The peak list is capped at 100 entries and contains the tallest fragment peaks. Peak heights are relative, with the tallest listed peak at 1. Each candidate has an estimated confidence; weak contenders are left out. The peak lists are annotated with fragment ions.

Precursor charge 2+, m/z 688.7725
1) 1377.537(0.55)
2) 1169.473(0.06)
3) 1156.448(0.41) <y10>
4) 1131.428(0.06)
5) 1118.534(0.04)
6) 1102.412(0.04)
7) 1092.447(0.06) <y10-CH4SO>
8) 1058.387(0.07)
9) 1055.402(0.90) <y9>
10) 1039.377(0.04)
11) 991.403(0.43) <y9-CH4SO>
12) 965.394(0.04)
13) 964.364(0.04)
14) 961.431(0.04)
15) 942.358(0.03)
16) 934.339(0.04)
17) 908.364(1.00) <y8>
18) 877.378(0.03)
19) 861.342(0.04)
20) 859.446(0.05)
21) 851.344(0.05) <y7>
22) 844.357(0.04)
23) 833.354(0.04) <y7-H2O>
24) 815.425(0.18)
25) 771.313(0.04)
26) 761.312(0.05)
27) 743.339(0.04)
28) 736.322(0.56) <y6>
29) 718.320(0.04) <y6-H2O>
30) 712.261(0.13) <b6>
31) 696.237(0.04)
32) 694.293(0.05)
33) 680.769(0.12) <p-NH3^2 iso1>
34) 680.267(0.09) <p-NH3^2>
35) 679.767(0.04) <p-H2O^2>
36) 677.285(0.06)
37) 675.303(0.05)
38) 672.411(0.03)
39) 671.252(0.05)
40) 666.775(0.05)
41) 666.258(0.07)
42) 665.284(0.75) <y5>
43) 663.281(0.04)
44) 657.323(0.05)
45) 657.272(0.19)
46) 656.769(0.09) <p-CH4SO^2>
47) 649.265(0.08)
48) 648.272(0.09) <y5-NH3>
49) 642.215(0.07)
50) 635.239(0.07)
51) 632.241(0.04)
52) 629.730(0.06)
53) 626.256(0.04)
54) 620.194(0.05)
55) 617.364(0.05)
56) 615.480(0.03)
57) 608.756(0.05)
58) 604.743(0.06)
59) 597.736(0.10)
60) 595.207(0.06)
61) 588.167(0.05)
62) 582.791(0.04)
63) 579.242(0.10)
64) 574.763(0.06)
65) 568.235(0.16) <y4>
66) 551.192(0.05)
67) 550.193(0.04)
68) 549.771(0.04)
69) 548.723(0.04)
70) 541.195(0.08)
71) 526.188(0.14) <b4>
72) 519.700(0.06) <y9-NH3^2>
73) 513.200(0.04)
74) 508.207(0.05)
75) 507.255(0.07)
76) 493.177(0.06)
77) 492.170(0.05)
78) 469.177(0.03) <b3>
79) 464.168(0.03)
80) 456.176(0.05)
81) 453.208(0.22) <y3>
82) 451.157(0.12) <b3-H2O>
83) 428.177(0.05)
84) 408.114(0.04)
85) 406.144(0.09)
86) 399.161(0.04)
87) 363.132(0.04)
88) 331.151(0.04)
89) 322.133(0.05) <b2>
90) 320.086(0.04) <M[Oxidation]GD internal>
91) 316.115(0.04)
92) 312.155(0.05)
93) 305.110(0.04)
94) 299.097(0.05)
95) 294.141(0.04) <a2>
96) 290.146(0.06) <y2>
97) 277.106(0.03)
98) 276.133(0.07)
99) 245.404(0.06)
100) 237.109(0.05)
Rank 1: [Carbamidomethyl]-YTM[Oxidation]GDAPDYDR
P(correct): 85%
Theoretical neutral mass: 1375.5350 Da
Share of listed intensity explained: 56%
Bond coverage: 9 of 10
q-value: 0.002
Observed mass: 1375.530 Da
Order not shown by the fragments: D10-R11

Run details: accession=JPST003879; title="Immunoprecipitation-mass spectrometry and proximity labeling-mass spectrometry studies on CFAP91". The sample comes from Mus musculus. Recorded for this sample: method: nanoLC-MS/MS, timsTOF Pro. Digestion of the proteins employed trypsin.